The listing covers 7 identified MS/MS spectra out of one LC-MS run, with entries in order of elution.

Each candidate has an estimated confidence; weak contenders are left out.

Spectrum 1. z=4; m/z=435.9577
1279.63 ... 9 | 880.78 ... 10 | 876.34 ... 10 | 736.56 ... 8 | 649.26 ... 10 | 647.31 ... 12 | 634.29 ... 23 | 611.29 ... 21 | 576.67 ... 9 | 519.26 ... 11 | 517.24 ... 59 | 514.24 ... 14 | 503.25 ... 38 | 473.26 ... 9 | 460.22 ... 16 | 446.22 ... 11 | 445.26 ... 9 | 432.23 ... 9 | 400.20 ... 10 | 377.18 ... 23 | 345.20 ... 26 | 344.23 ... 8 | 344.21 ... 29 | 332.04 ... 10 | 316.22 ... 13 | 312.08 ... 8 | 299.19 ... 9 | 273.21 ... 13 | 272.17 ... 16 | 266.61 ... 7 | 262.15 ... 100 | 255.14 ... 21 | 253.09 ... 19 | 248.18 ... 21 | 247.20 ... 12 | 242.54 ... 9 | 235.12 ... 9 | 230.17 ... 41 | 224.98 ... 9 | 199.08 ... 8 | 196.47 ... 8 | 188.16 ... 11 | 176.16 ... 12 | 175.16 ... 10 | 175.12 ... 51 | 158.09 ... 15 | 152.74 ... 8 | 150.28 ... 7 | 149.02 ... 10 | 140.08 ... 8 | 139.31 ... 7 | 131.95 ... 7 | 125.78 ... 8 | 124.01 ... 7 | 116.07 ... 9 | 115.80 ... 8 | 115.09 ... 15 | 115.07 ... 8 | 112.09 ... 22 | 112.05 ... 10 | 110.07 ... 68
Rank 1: (+229.16)-DSSDRENPPHDSR (firm)
Ion assignments:
y2	262.15
imm. H	110.07
b7^2	517.24
y1	175.12
whole tag	230.17
b1	345.20
b4	634.29
y3	377.18
imm. R-17	112.09
y5	611.29
internal HD	253.09
b6^2	460.22
y1-17	158.09
y4	514.24
b3	519.26
internal REN	400.20
b2	432.23
internal PH	235.12

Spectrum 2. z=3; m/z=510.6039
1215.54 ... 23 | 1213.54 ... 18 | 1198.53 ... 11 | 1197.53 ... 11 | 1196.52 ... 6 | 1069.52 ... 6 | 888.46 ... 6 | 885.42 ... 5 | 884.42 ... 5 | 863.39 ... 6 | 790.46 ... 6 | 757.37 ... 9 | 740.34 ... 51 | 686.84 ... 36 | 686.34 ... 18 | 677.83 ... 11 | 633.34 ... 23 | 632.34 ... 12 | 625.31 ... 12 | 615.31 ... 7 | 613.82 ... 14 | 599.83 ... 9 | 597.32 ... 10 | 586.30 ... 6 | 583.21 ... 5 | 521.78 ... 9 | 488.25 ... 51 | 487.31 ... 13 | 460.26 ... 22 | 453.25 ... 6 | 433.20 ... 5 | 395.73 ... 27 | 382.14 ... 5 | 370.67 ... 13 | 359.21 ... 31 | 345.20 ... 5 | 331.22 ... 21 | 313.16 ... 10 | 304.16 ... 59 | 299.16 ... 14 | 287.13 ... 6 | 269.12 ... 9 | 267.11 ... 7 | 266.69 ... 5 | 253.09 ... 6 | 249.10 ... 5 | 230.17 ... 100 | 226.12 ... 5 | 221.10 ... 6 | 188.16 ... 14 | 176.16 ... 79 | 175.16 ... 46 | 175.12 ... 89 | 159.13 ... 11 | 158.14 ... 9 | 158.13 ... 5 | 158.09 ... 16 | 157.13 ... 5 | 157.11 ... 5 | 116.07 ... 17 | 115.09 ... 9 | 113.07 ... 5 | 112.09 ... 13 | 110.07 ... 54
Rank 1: (+229.16)-EEHDK(+229.16)EER (firm)
Ion assignments:
whole tag	230.17
y1	175.12
y2	304.16
imm. H	110.07
b2	488.25
b4	740.34
b1	359.21
y4^2	395.73
a2	460.26
a1	331.22
y1-17	158.09
b6^2	613.82
internal K(+229.16)E	487.31
imm. R-17	112.09
b4^2	370.67
b3	625.31
a3	597.32
b3^2	313.16
y6^2	521.78
internal EH	267.11
y2-17	287.13
y5-17	888.46
y7^2	586.30
internal HD	253.09
y4	790.46
y5^2	453.25
internal EH-18	249.10
y1-18	157.11
y3	433.20
internal EHD	382.14

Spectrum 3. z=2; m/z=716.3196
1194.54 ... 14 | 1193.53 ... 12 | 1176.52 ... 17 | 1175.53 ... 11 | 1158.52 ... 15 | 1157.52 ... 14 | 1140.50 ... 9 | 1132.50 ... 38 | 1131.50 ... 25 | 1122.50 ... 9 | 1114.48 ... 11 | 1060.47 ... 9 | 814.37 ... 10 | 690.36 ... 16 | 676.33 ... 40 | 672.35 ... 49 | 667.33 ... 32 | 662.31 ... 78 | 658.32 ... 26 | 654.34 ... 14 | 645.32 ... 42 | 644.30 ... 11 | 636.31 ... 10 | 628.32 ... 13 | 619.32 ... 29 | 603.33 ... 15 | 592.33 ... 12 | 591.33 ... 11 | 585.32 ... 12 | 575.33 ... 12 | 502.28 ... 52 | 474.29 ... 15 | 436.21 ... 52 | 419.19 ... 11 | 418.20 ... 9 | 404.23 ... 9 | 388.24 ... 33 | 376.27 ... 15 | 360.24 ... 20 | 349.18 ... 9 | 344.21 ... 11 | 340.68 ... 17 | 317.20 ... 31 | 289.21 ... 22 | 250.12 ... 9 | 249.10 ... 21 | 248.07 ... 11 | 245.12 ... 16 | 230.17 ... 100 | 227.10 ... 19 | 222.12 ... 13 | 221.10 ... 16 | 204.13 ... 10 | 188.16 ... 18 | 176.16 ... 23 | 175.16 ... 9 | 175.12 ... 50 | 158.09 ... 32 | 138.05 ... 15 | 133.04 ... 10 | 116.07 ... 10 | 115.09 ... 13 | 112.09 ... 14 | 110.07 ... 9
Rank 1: (+229.16)-SANTS(+79.97)PESSSR (firm)
Ion assignments:
whole tag	230.17
y6	662.31
b3	502.28
y4	436.21
y1	175.12
b5-98	672.35
b2	388.24
y1-17	158.09
precursor-98^2	667.33
b1	317.20
a1	289.21
a2	360.24
internal PE	227.10
y2-17	245.12
a3	474.29
b4	603.33
imm. R-17	112.09
b4-18	585.32
a4	575.33
y6-18	644.30
y4-17	419.19
y3	349.18
y4-18	418.20

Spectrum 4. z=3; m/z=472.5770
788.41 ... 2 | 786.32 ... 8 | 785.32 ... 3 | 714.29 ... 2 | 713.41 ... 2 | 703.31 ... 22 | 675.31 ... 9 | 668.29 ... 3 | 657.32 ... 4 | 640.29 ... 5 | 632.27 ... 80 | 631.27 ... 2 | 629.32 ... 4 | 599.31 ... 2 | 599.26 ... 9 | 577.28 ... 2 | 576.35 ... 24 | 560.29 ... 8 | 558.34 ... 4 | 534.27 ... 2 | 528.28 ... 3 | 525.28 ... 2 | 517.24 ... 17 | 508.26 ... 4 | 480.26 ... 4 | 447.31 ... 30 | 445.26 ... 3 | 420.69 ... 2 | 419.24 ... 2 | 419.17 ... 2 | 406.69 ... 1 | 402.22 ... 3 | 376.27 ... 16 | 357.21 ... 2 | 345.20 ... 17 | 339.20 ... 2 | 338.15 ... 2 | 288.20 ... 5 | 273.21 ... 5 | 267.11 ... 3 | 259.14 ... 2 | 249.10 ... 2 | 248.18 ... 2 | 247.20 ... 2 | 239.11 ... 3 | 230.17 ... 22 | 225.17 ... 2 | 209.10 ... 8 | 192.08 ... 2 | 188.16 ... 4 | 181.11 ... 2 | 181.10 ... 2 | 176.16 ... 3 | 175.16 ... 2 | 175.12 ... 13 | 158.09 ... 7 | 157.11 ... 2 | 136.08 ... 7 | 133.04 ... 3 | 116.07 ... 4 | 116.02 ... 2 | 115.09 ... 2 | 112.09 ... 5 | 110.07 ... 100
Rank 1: (+229.16)-DGDDAHEAK(+229.16) (firm)
Ion assignments:
imm. H	110.07
b4	632.27
y2	447.31
y3	576.35
whole tag	230.17
b5	703.31
b3	517.24
b1	345.20
y1	376.27
a5	675.31
internal AH	209.10
y3-18	558.34
internal HE-28	239.11
internal HE	267.11
b2	402.22
internal AH-28	181.11
y4^2	357.21
internal HE-18	249.10
internal AHE	338.15
b6^2	420.69
y4	713.41

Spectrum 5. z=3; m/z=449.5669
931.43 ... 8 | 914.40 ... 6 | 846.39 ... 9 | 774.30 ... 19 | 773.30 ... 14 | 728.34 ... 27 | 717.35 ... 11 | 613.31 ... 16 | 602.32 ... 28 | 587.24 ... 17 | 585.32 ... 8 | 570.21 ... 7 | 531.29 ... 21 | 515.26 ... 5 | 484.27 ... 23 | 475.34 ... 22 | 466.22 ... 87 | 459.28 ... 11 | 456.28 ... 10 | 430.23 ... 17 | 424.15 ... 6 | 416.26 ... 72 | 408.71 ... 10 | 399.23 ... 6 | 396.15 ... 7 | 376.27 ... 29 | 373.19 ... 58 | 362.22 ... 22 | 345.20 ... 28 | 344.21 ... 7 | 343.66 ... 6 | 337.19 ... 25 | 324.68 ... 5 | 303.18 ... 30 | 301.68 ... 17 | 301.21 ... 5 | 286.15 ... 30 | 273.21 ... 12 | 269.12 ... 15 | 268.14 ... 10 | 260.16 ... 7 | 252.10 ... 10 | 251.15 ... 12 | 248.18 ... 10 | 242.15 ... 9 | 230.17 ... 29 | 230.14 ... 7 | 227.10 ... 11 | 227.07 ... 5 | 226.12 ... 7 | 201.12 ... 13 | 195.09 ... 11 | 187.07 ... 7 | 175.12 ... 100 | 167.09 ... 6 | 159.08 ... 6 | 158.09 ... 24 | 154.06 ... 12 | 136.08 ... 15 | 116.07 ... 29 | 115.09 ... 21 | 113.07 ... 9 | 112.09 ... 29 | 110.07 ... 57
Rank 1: (+229.16)-DREDADIQR (firm)
Ion assignments:
y1	175.12
b6^2	466.22
y3	416.26
b4^2	373.19
y2	303.18
y2-17	286.15
imm. R-17	112.09
whole tag	230.17
b1	345.20
y5	602.32
b4-17	728.34
y1-17	158.09
b2-17	484.27
y4	531.29
b3-17	613.31
b2^2	251.15
y6	717.35
b5^2	408.71
b2-18^2	242.15
y7	846.39
b6	931.43
internal DA	187.07
internal DA-28	159.08
y3-17	399.23
b6-17	914.40

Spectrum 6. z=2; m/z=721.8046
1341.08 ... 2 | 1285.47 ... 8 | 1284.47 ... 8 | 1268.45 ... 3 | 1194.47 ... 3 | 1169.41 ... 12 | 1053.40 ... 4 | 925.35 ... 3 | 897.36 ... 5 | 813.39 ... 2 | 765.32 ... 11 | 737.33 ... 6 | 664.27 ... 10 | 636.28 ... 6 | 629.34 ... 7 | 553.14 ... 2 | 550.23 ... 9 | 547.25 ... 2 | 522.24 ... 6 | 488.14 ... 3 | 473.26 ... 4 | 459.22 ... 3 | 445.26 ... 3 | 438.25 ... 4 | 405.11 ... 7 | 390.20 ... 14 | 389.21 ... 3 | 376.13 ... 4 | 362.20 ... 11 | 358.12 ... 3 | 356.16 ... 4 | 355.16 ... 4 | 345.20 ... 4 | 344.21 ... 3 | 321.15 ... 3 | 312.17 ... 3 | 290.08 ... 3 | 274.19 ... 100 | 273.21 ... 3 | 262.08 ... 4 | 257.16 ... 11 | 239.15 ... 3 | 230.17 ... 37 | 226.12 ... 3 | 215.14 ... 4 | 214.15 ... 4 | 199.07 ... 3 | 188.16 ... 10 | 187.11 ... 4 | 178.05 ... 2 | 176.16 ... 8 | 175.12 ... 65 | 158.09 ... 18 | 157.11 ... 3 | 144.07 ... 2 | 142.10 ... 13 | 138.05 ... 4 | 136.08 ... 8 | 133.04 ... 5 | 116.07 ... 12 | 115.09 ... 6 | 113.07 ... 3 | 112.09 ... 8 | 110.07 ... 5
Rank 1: (+229.16)-C(+57.02)C(+57.02)NTC(+57.02)EDVR (firm)
Ion assignments:
y2	274.19
y1	175.12
whole tag	230.17
y1-17	158.09
b1	390.20
b7	1169.41
b4	765.32
y2-17	257.16
a1	362.20
b3	664.27
b2	550.23
imm. R-17	112.09
internal C(+57.02)ED	405.11
a4	737.33
a2	522.24
a3	636.28
imm. C(cam)	133.04
a5	897.36
internal C(+57.02)NT	376.13
internal TC(+57.02)	262.08
y8	1053.40
b5	925.35
y1-18	157.11
y3	389.21
internal C(+57.02)E	290.08
internal C(+57.02)NT-18	358.12

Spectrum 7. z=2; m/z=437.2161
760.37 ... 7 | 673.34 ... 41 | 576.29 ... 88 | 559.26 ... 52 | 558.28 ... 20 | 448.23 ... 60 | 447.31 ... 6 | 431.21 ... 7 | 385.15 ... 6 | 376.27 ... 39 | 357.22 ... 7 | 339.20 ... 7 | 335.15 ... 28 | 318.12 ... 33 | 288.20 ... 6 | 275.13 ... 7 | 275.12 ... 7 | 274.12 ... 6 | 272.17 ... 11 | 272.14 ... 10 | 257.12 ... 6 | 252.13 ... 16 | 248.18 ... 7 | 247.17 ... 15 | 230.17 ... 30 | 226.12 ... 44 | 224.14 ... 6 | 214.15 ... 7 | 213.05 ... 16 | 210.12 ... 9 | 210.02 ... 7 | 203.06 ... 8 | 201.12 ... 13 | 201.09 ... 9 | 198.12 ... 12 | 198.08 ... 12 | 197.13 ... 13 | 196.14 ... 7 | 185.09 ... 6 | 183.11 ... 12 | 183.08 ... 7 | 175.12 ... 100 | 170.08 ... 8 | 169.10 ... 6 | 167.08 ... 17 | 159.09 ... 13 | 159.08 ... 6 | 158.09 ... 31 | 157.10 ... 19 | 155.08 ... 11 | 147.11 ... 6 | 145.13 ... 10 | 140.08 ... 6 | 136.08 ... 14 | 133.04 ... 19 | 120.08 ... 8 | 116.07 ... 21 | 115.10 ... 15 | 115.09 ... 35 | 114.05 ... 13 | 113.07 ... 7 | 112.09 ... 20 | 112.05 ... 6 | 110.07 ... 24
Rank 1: (+42.01)-ASPQLC(+57.02)R (firm)
Ion assignments:
y1	175.12
y4	576.29
y3	448.23
y4-17	559.26
internal PQ	226.12
y5	673.34
y2-17	318.12
y1-17	158.09
y2	335.15
imm. R-17	112.09
y4-18	558.28
internal SP-28	157.10
imm. C(cam)	133.04
internal SP-18	167.08
b1	114.05
internal PQ-28	198.12
b2	201.09
y3-17	431.21
internal PQL	339.20
y6	760.37
b2-18	183.08
internal LC(+57.02)	274.12
internal SP	185.09

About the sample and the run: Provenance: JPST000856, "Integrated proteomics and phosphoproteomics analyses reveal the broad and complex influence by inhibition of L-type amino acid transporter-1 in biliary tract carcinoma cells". The sample was prepared from Homo sapiens. Recorded for this sample: strain: KKU-100; material: biliary tract cancer cells; extract: whole proteome. The digestion used trypsin. Acquisition was done on Q Exactive.